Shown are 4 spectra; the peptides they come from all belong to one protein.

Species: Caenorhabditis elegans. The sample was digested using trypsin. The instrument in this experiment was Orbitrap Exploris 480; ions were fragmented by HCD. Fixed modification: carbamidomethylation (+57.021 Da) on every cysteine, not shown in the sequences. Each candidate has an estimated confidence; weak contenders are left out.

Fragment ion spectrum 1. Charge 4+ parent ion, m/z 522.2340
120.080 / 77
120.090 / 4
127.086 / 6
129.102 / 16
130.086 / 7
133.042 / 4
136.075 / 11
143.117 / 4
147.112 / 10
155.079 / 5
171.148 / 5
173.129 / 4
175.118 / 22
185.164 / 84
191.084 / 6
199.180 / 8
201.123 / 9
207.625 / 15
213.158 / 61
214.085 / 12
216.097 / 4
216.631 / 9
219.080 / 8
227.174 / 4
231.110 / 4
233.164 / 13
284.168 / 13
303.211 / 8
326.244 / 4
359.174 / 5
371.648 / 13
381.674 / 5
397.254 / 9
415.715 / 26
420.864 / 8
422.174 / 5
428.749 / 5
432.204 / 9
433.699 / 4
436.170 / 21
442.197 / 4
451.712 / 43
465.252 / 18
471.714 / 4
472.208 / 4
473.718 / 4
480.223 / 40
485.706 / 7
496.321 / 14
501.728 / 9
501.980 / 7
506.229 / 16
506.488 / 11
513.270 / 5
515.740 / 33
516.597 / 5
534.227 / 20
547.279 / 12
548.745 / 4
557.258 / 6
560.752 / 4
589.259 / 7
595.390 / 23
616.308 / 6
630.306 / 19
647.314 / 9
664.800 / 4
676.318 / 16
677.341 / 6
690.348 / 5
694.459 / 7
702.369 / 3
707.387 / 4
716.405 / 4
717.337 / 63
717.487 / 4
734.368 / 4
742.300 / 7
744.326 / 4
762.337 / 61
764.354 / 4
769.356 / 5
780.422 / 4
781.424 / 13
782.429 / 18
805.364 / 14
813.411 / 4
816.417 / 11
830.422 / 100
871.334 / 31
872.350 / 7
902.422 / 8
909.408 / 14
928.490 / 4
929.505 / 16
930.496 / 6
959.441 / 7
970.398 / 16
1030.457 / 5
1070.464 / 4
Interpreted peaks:
m/z 120.080: immonium F
m/z 762.337: b6
m/z 451.712: y7++
m/z 480.223: y8++
m/z 515.740: y9++
m/z 175.118: y1
m/z 534.227: b4
m/z 506.229: a4
m/z 676.318: y5
m/z 207.625: y3-H2O++
m/z 909.408: b7
m/z 805.364: y6
m/z 547.279: y4
m/z 647.314: b5
m/z 216.631: y3++
m/z 902.422: y7
m/z 303.211: y2
m/z 959.441: y8
m/z 589.259: y10++
m/z 557.258: y10-CH4SO++
m/z 381.674: b6++
m/z 471.714: y8-NH3++
m/z 744.326: b6-H2O
m/z 442.197: y11+++
Proposed peptide: FRDDLDFM[+15.9949]AGPEEDEKR
Estimated confidence: 99%

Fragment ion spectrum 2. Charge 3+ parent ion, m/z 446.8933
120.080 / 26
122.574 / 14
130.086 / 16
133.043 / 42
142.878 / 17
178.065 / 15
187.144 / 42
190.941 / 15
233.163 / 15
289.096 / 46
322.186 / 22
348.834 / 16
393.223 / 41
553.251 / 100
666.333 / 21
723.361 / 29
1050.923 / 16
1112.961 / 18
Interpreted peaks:
m/z 553.251: y4
m/z 289.096: internal CQ
m/z 133.043: immonium C(cam)
m/z 187.144: a2
m/z 393.223: y3
m/z 723.361: y6
m/z 120.080: immonium F
m/z 322.186: y2
m/z 666.333: y5
Proposed peptide: TICQLGLCAFR
Estimated confidence: 99%

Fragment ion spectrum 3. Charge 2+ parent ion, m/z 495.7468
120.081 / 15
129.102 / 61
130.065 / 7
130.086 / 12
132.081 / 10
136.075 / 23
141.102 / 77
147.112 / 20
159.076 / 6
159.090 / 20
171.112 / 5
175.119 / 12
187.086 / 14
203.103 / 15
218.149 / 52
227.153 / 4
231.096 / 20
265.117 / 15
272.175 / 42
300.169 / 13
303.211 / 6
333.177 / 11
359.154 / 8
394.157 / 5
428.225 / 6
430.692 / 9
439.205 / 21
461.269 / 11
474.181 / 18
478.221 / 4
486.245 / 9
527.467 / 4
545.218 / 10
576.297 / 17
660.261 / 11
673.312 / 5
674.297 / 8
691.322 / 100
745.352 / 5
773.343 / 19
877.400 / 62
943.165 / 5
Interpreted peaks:
m/z 691.322: y6
m/z 877.400: y7
m/z 129.102: y1-H2O
m/z 218.149: y2
m/z 272.175: a2
m/z 439.205: y7++
m/z 147.112: y1
m/z 159.090: immonium W
m/z 773.343: b6
m/z 474.181: internal DDKD
m/z 576.297: y5
m/z 300.169: b2
m/z 130.086: y1-NH3
m/z 333.177: y3
m/z 461.269: y4
m/z 430.692: y7-NH3++
m/z 359.154: internal DDK
m/z 674.297: y6-NH3
m/z 745.352: a6
m/z 673.312: y6-H2O
Proposed peptide: LWDDKDAK
Estimated confidence: 99%

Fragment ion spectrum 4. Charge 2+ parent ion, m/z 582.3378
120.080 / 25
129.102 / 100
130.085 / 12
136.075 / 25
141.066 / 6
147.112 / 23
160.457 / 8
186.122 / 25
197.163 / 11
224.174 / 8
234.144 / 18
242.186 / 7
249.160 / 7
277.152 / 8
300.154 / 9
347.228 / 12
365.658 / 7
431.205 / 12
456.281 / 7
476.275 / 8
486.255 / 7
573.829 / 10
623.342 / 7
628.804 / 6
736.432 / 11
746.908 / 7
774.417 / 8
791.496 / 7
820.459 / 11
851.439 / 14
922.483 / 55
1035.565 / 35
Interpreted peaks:
m/z 129.102: y1-H2O
m/z 922.483: y8
m/z 1035.565: y9
m/z 120.080: immonium F
m/z 147.112: y1
m/z 234.144: y2
m/z 851.439: y7
m/z 130.085: y1-NH3
m/z 347.228: y3
m/z 736.432: y6
m/z 573.829: precursor-NH3++
m/z 300.154: internal LAD
m/z 476.275: y4
m/z 224.174: b2-H2O
m/z 623.342: y5
m/z 242.186: b2
Proposed peptide: KLADLFELSK
Estimated confidence: 99%

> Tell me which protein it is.
Eukaryotic translation initiation factor 3 subunit C (eif-3.C, O02328).

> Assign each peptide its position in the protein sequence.
FRDDLDFMAGPEEDEKR (33-49), LWDDKDAK (124-131), TICQLGLCAFR (570-580), KLADLFELSK (763-772).

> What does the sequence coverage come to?
46 of 898 residues (5%).